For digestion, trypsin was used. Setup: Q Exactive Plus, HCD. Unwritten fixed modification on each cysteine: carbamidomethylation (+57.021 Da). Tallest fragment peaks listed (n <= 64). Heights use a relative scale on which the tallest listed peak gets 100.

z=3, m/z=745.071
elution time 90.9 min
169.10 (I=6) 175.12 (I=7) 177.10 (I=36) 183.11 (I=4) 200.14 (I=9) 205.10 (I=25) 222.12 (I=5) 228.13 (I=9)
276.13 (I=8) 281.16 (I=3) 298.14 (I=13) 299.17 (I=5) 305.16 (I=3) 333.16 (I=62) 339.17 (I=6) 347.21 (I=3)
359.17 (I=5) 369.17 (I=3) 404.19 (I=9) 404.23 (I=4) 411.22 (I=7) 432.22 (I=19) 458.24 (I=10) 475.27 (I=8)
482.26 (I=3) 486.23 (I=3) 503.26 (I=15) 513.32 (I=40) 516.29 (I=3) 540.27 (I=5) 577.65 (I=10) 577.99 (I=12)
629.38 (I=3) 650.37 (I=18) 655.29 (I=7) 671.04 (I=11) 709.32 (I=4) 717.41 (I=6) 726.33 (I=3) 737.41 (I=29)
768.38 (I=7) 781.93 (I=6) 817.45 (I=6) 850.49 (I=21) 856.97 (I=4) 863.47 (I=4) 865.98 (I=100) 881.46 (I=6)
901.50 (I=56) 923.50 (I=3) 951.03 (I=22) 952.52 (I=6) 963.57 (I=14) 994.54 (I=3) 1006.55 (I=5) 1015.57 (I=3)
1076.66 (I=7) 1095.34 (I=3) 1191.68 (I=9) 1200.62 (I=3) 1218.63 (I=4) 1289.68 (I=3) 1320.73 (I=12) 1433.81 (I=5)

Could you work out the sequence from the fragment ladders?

Charge 3+ and m/z 745.071 put the neutral mass of the precursor at 2232.191 Da.

For the y series, read from the C-terminus and start from water plus a proton (19.018):
y1 175.12: +156.10 = R
y 513.32: +338.20 = a gap of unknown composition
y 650.37: +137.05 = H
y 737.41: +87.04 = S
y 850.49: +113.08 = L/I
y 963.57: +113.08 = L/I
y 1076.66: +113.09 = L/I
y 1191.68: +115.02 = D
y 1320.73: +129.05 = E
y 1433.81: +113.08 = L/I
Going from the last y ion to the whole peptide (MH+): 799.39 = a gap of unknown composition

b series, N-terminal residue first, counted from a proton (1.007):
b2 205.10: +204.09 = perhaps F + G (order unknown)
b3 333.16: +128.06 = Q
b4 432.22: +99.06 = V
b5 503.26: +71.04 = A

Given the precursor mass, the b ion at 503.26 and the y ion at 1433.81 break bonds that are 297.14 apart: a gap of unknown composition

Combined: {204.09}QVA{297.14}LEDLLLSH{338.20}R. These steps give only the mass of each gap. Any L could be I.

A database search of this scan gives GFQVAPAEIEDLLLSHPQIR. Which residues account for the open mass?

204.09: GF, 204.090 by calculation
297.14: PAE, 297.132 by calculation
338.20: PQI, 338.195 by calculation
The peptide's calculated mass is 2232.190 Da.

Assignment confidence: 99%
Fragment ions: 169.10 -> int. AP; 175.12 -> y1; 177.10 -> a2; 200.14 -> int. QV-28; 205.10 -> b2; 228.13 -> int. QV; 276.13 -> int. FQ; 298.14 -> int. PAE; 299.17 -> int. QVA; 305.16 -> a3; 333.16 -> b3; 369.17 -> int. APAE; 404.23 -> a4; 411.22 -> int. PAEI; 432.22 -> b4; 475.27 -> a5; 486.23 -> b5-17; 503.26 -> b5; 513.32 -> y4; 540.27 -> int. PAEIE; 650.37 -> y5; 655.29 -> int. PAEIED; 717.41 -> y12(2+); 737.41 -> y6; 781.93 -> y13(2+); 817.45 -> y14(2+); 850.49 -> y7; 856.97 -> y15-18(2+); 865.98 -> y15(2+); 901.50 -> y16(2+); 951.03 -> y17(2+); 963.57 -> y8; 1006.55 -> y18-17(2+); 1076.66 -> y9; 1191.68 -> y10; 1320.73 -> y11; 1433.81 -> y12